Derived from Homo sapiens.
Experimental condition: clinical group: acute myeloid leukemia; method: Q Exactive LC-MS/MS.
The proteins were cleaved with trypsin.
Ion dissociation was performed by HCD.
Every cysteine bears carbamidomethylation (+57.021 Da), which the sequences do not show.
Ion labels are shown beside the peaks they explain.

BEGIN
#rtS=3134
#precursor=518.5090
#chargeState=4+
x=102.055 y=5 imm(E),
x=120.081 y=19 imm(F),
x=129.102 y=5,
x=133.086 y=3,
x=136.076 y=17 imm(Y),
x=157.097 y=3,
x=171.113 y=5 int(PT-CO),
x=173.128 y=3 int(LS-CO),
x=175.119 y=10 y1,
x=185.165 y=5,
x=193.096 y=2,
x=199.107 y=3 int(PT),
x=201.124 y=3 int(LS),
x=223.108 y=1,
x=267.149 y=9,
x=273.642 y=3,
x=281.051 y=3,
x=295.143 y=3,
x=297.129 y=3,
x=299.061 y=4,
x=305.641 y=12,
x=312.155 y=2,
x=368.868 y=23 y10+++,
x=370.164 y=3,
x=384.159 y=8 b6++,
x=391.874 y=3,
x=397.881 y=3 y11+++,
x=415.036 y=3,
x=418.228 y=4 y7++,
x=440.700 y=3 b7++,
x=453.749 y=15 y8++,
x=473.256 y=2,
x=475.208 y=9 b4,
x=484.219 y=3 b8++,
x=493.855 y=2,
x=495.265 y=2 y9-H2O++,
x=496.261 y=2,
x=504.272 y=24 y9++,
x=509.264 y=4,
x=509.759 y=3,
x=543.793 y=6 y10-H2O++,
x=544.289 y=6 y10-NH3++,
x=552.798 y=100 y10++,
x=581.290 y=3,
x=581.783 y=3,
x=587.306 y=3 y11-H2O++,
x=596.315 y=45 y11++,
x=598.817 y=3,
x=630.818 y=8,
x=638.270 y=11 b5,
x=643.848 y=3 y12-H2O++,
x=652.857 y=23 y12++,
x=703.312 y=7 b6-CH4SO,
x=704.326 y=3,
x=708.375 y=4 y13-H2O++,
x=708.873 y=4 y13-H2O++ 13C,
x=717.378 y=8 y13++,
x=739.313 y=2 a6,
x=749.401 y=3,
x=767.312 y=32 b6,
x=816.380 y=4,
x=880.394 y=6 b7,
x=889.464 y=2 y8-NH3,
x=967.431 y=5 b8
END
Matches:
1. M[Oxidation]RNGYELSPTAAANFTRR [almost certain]
Formula: C87H139N29O28S
Theoretical neutral mass: 2070.0065 Da
Precursor error: +0.2 ppm
Share of listed intensity explained: 80%
Species: Homo sapiens
Order not fixed by the main ion series: M1-G4, A12-R17